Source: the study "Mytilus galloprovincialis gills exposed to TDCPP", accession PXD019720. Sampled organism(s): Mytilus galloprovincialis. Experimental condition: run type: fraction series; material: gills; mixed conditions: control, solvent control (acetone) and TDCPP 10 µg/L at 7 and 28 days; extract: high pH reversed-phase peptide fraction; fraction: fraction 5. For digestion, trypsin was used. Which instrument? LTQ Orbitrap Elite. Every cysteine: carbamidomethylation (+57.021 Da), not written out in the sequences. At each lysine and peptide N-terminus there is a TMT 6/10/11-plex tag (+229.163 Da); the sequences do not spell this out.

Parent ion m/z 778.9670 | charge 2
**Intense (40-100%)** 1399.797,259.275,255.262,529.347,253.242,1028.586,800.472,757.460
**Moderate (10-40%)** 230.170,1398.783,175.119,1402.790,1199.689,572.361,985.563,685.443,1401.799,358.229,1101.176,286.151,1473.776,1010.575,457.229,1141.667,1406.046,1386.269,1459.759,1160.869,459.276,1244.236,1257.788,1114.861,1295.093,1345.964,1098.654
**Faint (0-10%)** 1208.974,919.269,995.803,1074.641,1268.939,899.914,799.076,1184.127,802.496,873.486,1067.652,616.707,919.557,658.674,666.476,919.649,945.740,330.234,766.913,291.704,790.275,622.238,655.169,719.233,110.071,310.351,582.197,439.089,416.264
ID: QTLLDLDLIQR (very high)
Modifications: only the fixed ones
Monoisotopic mass: 1555.9136 Da
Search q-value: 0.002
Protein: Neurexin (MGAL_10B038868, A0A8B6DK71)
Protein positions: 408-418
Protein's organism: Mytilus galloprovincialis
Measured neutral mass: 1555.919 Da
Residues whose order the peaks leave open: L6-D7, I9-Q10
Marked peaks:
175.119,y1+
230.170,intact tag
286.151,y2-NH3+
330.234,a1+
358.229,b1+
416.264,y3+
457.229,int. LDLD
459.276,b2+
529.347,y4+
572.361,b3+
685.443,b4+
757.460,y6+
800.472,b5+
985.563,y8+
1010.575,b7-H2O+
1028.586,b7+
1098.654,y9+
1141.667,b8+
1199.689,y10+